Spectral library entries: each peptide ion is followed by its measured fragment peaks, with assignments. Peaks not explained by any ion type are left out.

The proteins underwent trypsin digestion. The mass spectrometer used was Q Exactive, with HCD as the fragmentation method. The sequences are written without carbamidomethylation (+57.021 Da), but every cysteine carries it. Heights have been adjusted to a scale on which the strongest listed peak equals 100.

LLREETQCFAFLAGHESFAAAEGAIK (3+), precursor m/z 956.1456
• 258.108 <43> = internal-AEG
• 260.196 <97> = y(2)
• 267.108 <42> = internal-HE
• 324.130 <34> = internal-GHE
• 388.255 <100> = y(4)
• 517.298 <37> = y(5)
• 588.336 <42> = y(6)
• 589.286 <32> = b(9)^2
• 615.807 <81> = y(12)^2
• 624.805 <61> = b(10)^2
• 641.362 <32> = b(5)
• 659.371 <37> = y(7)
• 730.409 <46> = y(8)
• 870.471 <35> = b(7)
• 951.962 <47> = b(16)^2
• 952.463 <62> = b(16)^2 isotope
• 964.509 <96> = y(10)
• 995.478 <36> = b(17)^2
• 1030.499 <32> = b(8)
• 1093.552 <81> = y(11)
• 1104.530 <59> = b(19)^2
• 1105.031 <98> = y(21)-NH3^2
• 1140.050 <49> = b(20)^2
• 1140.549 <86> = b(20)^2 isotope
• 1248.603 <71> = b(10)
• 1287.634 <68> = y(13)
• 1358.673 <43> = y(14)
• 1359.670 <49> = y(14) isotope
• 1395.670 <70> = b(11)
• 1508.756 <38> = b(12)
• 1509.757 <40> = b(12) isotope
• 1579.790 <33> = b(13)
• 1580.800 <46> = b(13) isotope
• 1636.814 <71> = b(14)
Confidence: 0.99

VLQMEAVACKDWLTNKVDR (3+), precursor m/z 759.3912
• 159.091 <14> = W immonium
• 175.119 <68> = y(1)
• 185.165 <100> = a(2)
• 201.087 <14> = internal-EA
• 213.160 <43> = b(2)
• 242.150 <33> = internal-LQ
• 243.079 <15> = internal-ME-H2O
• 261.090 <20> = internal-ME
• 290.147 <13> = y(2)
• 332.127 <27> = internal-MEA
• 341.218 <37> = b(3)
• 389.214 <15> = y(3)
• 631.352 <15> = y(5)
• 717.860 <15> = y(11)^2
• 718.363 <16> = y(11)^2 isotope
• 732.400 <39> = y(6)
• 753.380 <29> = y(12)^2
• 753.881 <32> = y(12)^2 isotope
• 802.912 <18> = y(13)^2
• 838.433 <25> = y(14)^2
• 838.933 <30> = y(14)^2 isotope
• 845.483 <19> = y(7)
• 902.954 <28> = y(15)^2
• 968.474 <35> = y(16)^2
• 1023.992 <26> = y(17)-NH3^2
• 1031.565 <30> = y(8)
• 1146.593 <25> = y(9)
• 1505.755 <19> = y(12)
Confidence: 0.99

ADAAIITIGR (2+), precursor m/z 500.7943
• 74.061 <7> = T immonium
• 86.097 <100> = L/I immonium
• 159.076 <13> = a(2)
• 175.119 <15> = y(1)
• 187.071 <24> = b(2)
• 197.128 <8> = internal-IT-H2O
• 215.114 <5> = y(2)-NH3
• 215.139 <7> = internal-IT
• 230.113 <5> = a(3)
• 232.140 <5> = y(2)
• 258.108 <43> = b(3)
• 301.150 <5> = a(4)
• 329.145 <16> = b(4)
• 345.225 <5> = y(3)
• 446.271 <16> = y(4)
• 559.356 <36> = y(5)
• 672.439 <14> = y(6)
• 743.478 <5> = y(7)
Confidence: 0.99

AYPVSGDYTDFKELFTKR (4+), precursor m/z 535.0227
• 158.092 <3> = y(1)-NH3
• 159.113 <3> = internal-VS-CO
• 169.097 <3> = internal-VS-H2O
• 169.133 <100> = internal-PV-CO
• 175.119 <43> = y(1)
• 187.108 <8> = internal-VS
• 197.128 <33> = internal-PV
• 207.113 <75> = a(2)
• 217.082 <3> = internal-TD
• 235.107 <19> = b(2)
• 260.087 <17> = internal-SGD
• 276.171 <4> = y(4)^2
• 284.160 <3> = internal-PVS
• 303.214 <9> = y(2)
• 404.261 <12> = y(3)
• 456.208 <14> = internal-PVSGD
• 551.329 <13> = y(4)
• 664.414 <11> = y(5)
• 793.453 <17> = y(6)
• 921.549 <3> = y(7)
• 922.553 <3> = y(7) isotope
• 1068.621 <3> = y(8)
Confidence: 0.99